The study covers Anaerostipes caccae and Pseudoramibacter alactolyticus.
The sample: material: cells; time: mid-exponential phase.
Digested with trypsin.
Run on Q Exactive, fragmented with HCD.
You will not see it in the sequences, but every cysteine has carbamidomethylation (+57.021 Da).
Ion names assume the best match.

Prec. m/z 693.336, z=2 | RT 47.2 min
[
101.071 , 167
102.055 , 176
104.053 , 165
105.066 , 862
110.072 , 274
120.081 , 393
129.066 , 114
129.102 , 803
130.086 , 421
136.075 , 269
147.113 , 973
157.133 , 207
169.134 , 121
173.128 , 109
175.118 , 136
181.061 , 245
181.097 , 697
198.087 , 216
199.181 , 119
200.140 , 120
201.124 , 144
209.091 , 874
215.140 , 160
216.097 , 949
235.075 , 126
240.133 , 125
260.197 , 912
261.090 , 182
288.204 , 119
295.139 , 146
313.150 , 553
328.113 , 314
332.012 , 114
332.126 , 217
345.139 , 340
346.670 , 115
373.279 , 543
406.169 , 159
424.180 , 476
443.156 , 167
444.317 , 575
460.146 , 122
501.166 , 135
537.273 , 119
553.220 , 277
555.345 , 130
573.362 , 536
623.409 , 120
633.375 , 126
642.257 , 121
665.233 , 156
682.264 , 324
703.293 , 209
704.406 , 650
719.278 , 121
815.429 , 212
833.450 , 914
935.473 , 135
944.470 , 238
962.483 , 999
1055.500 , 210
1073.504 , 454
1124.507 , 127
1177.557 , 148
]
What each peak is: 147.113: y1 +K | 260.197: y2 +L | 373.279: y3 +L | 444.317: y4 +A | 573.362: y5 +E | 704.406: y6 +M | 833.450: y7 +E | 962.483: y8 +E | 1177.557: y10 +SQ | 209.091: b2 +(pyro)-QP | 424.180: b4 +SQ | 553.220: b5 +E | 682.264: b6 +E | 129.102: y1-H2O | 130.086: y1-NH3 | 555.345: y5-H2O | 815.429: y7-H2O | 944.470: y8-H2O | 1073.504: y9-NH3 | 406.169: b4-H2O | 665.233: b6-NH3 | 181.097: a2 | 198.087: int. SQ-H2O | 216.097: int. SQ | 261.090: int. EM | 295.139: int. PSQ-H2O | 313.150: int. PSQ | 332.126: int. MEA | 345.139: int. SQE | 101.071: Q immonium | 102.055: E immonium | 104.053: M immonium
Interpretation: (pyro)-QPSQEEMEALLK (very strong, 99%)
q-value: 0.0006
From protein: Alcohol dehydrogenase, iron-dependent (HMP0721_2053, E6MJ68)
Precursor neutral mass: 1384.657 Da